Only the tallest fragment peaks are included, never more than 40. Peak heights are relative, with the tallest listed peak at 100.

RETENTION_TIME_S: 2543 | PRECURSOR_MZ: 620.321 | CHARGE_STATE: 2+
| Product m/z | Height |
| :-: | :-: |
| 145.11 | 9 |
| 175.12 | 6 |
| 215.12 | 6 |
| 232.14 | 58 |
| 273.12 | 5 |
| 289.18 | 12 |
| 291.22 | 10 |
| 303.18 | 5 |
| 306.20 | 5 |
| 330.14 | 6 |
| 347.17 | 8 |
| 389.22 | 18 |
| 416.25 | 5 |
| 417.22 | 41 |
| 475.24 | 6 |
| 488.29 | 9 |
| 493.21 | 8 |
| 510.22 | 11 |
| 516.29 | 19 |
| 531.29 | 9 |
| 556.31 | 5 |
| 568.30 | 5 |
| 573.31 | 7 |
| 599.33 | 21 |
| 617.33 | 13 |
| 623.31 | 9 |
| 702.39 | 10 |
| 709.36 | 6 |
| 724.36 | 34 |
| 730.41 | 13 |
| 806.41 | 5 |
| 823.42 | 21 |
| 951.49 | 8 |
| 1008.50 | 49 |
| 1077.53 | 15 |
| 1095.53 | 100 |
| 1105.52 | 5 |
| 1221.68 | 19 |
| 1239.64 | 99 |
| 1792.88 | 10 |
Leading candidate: [iTRAQ4plex]-SGQVTLYDGR
Match confidence: high, 99%
Calculated monoisotopic mass: 1238.6377 Da | Matched intensity: 62% | Bonds covered: 8 of 9 | Protein's organism: Acidithiobacillus ferrooxidans | Order not shown by the fragments: G9-R10
Interpreted peaks: 232.14 is b1; 330.14 is y3-17; 347.17 is y3; 389.22 is a3; 417.22 is b3; 493.21 is y4-17; 510.22 is y4; 516.29 is b4; 599.33 is b5-18; 617.33 is b5; 623.31 is y5; 724.36 is y6; 730.41 is b6; 806.41 is y7-17; 823.42 is y7; 951.49 is y8; 1008.50 is b8; 1239.64 is prec

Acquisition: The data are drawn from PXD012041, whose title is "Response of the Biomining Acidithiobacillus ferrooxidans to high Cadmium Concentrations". Sample source (organism): Acidithiobacillus ferrooxidans ATCC 53993. The sample: strain: ATCC 53993; material: cells; itraq mix: control (114), adapted to 100 mM CdSO4 (115), 60 min shock in 75 mM CdSO4 (116). Digest: trypsin. The instrument was TripleTOF 5600.